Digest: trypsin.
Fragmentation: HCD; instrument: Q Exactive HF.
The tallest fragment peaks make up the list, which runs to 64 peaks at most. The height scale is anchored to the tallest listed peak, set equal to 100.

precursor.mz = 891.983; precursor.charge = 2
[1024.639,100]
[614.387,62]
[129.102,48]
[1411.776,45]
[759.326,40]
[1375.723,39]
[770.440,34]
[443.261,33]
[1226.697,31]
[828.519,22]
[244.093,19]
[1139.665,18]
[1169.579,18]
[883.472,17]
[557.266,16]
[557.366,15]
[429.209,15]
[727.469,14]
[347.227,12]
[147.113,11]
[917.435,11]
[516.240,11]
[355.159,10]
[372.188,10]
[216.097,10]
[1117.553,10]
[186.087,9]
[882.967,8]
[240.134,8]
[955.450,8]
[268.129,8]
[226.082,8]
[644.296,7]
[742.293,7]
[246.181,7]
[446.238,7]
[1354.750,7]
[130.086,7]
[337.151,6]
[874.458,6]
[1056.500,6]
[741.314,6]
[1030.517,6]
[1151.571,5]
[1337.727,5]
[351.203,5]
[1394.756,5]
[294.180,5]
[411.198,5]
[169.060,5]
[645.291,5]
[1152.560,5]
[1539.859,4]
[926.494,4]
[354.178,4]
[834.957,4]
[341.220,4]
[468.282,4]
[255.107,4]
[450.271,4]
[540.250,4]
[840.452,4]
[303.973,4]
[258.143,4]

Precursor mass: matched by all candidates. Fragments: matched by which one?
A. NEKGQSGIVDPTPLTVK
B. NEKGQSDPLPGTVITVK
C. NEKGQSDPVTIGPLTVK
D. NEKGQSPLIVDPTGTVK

C; NEKGQSDPVTIGPLTVK.

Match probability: 99%
Ions assigned:
m/z 129.102: y1-H2O
m/z 130.086: y1-NH3
m/z 147.113: y1
m/z 186.087: int GQ
m/z 216.097: a2
m/z 226.082: b2-H2O
m/z 240.134: int EK-H2O
m/z 244.093: b2
m/z 246.181: y2
m/z 258.143: int EK
m/z 347.227: y3
m/z 354.178: b3-H2O
m/z 355.159: b3-NH3
m/z 372.188: b3
m/z 411.198: b4-H2O
m/z 429.209: b4
m/z 468.282: int PVTIG
m/z 557.266: b5
m/z 557.366: y5
m/z 614.387: y6
m/z 644.296: b6
m/z 727.469: y7
m/z 741.314: b7-H2O
m/z 742.293: b7-NH3
m/z 759.326: b7
m/z 770.440: y15 2+
m/z 828.519: y8
m/z 834.957: y16 2+
m/z 883.472: prec-NH3 2+
m/z 955.450: b9
m/z 1024.639: y10
m/z 1056.500: b10
m/z 1139.665: y11
m/z 1151.571: b11-H2O
m/z 1152.560: b11-NH3
m/z 1169.579: b11
m/z 1226.697: y12
m/z 1337.727: y13-NH3
m/z 1354.750: y13
m/z 1394.756: y14-NH3
m/z 1411.776: y14
m/z 1539.859: y15